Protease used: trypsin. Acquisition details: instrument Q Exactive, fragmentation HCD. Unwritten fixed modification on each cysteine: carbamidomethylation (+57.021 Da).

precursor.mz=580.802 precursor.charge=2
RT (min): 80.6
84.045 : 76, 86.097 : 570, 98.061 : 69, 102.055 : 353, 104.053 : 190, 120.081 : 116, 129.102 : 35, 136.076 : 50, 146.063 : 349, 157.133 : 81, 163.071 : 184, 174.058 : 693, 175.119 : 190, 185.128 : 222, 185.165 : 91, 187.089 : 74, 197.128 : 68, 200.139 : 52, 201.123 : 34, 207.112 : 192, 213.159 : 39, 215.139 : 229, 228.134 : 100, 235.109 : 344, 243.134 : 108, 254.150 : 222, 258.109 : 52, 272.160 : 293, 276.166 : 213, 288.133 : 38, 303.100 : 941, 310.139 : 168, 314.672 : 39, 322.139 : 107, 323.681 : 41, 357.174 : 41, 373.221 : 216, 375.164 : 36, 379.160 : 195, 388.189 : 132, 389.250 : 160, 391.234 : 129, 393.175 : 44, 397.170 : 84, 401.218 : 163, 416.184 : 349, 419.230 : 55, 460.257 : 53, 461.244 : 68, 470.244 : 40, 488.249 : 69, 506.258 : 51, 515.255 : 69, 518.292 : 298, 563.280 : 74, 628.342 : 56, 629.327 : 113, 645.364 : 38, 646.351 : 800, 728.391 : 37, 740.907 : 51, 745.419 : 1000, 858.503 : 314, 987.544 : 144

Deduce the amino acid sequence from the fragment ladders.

The precursor ion at m/z 580.802 carries charge 2+, so its neutral mass is 1159.589 Da.

In the y series, reading runs from the C-terminus and begins at water plus a proton (19.018):
y1 175.119: +156.101 = R
y2 276.166: +101.047 = T
y3 389.250: +113.084 = L/I
y4 518.292: +129.042 = E
y5 646.351: +128.059 = Q
y6 745.419: +99.068 = V
y7 858.503: +113.084 = L/I
y8 987.544: +129.041 = E
Remainder from the last y ion to MH+: 173.05 = M with the terminal +42.01

The b-ion series, read from the N-terminus, with a start of 1.007 (one proton):
b1 174.058: +173.051 = M with the terminal +42.01
b2 303.100: +129.042 = E
b3 416.184: +113.084 = L/I
b4 515.255: +99.071 = V

The matching sequence is (ac)-MEIVQEITR, which has a calculated mass of 1159.591 Da. Caveat: nothing in these steps tells L from I.

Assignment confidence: 99%
Ion assignments: 84.045 = imm. E-H2O, 86.097 = imm. L/I, 102.055 = imm. E, 104.053 = imm. M, 146.063 = a1, 174.058 = b1, 175.119 = y1, 185.165 = IV-CO internal, 197.128 = IT-H2O internal, 200.139 = VQ-CO internal, 213.159 = IV internal, 215.139 = IT internal, 228.134 = VQ internal, 243.134 = EI internal, 258.109 = QE internal, 276.166 = y2, 303.100 = b2, 314.672 = y5-H2O++, 323.681 = y5++, 357.174 = VQE internal, 388.189 = a3, 389.250 = y3, 416.184 = b3, 515.255 = b4, 518.292 = y4, 628.342 = y5-H2O, 629.327 = y5-NH3, 646.351 = y5, 728.391 = y6-NH3, 745.419 = y6, 858.503 = y7, 987.544 = y8